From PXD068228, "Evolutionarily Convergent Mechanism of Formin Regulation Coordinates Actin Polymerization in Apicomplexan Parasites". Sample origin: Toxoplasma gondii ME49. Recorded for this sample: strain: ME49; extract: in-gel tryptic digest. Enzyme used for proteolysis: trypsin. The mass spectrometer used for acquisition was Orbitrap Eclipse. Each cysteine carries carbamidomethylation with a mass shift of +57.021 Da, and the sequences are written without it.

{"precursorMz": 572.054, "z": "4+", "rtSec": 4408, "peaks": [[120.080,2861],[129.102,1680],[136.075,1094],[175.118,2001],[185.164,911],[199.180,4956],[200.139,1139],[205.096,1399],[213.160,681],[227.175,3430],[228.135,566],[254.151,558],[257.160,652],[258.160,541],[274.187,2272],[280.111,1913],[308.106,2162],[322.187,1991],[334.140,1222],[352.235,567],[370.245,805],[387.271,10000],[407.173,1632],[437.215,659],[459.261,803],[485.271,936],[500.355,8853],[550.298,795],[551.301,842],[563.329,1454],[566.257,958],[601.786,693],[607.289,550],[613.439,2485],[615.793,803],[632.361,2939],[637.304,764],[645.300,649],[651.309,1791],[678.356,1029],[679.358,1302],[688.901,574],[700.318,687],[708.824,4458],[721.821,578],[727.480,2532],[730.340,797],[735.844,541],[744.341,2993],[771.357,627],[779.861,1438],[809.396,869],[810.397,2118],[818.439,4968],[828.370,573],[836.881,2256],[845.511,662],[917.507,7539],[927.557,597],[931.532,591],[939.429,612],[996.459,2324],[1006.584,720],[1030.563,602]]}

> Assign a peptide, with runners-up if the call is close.
#1 KLQDCKDQDVADAANLLLVR - firm

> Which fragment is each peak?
{"y3": 387.271, "y4": 500.355, "int LL-CO": 199.180, "b12(2+)": 708.824, "int LL": 227.175, "b13(2+)": 744.341, "y6": 727.480, "y5": 613.439, "y2": 274.187, "b15(2+)": 836.881, "y1": 175.118, "b11(2+)": 651.309, "b14(2+)": 779.861, "int NL-CO": 200.139, "b9(2+)": 566.257, "b4": 485.271, "int LV-CO": 185.164, "b3": 370.245, "b10(2+)": 615.793, "int LV": 213.160, "y2-NH3": 257.160, "b5": 645.300, "b15-NH3(2+)": 828.370, "b3-H2O": 352.235, "int NL": 228.135}

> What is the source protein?
ARM repeats containing protein (TGME49_261440, A0A125YNN5), residues 252 to 271.

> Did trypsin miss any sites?
2, on the C-terminal side of K1 and K6.